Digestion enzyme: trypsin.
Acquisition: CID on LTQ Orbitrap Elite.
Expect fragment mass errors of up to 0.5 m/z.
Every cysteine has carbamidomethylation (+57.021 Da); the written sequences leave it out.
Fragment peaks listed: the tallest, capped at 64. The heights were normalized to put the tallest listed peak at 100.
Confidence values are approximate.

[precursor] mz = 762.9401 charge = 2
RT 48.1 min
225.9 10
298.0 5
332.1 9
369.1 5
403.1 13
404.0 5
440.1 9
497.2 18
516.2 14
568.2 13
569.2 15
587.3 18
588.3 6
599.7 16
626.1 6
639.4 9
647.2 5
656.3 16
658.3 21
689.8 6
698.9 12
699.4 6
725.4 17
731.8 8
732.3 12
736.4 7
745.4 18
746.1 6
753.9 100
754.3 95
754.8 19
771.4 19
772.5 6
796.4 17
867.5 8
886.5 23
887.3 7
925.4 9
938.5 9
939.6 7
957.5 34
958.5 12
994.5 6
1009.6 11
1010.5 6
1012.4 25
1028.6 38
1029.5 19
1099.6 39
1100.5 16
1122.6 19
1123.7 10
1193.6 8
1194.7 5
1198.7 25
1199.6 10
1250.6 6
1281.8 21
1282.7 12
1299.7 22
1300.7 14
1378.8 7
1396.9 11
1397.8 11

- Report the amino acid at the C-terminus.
  Lysine, symbol K.

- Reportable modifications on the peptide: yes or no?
  No, none to report.

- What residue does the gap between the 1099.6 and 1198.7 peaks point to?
  gap=99.1; residue=valine (V); residue mass=99.1

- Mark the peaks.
  332.1 y3 | 403.1 y4 | 516.2 y5 | 587.3 y6 | 658.3 y7 | 771.4 y8 | 886.5 y9 | 957.5 y10 | 1028.6 y11 | 1099.6 y12 | 1198.7 y13 | 599.7 y13(2+) | 1299.7 y14 | 698.9 y15(2+) | 497.2 b5 | 568.2 b6 | 639.4 b7 | 867.5 b9 | 938.5 b10 | 1009.6 b11 | 1122.6 b12 | 1193.6 b13 | 1250.6 b14 | 569.2 y6-H2O | 736.4 b8-H2O | 753.9 precursor-H2O(2+) | 588.3 y6 iso1 | 772.5 y8 iso1 | 887.3 y9 iso1 | 939.6 b10 iso1 | 958.5 y10 iso1 | 1029.5 y11 iso1 | 1100.5 y12 iso1 | 1123.7 b12 iso1 | 1194.7 b13 iso1 | 1199.6 y13 iso1 | 1300.7 y14 iso1

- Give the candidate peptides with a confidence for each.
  {"KPTVAAADLAAIAGQK": "confident"}

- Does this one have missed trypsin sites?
  None.

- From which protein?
  Large ribosomal subunit protein uL5 (rplE, B5ZYU7, Rhizobium leguminosarum), residues 55 to 70 (shared; other genes: 1).

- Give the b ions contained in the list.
  b5, b6, b7, b9, b10, b11, b12, b13 and b14.

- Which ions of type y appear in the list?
  y3, y4, y5, y6, y7, y8, y9, y10, y11, y12, y13, y14 and y15.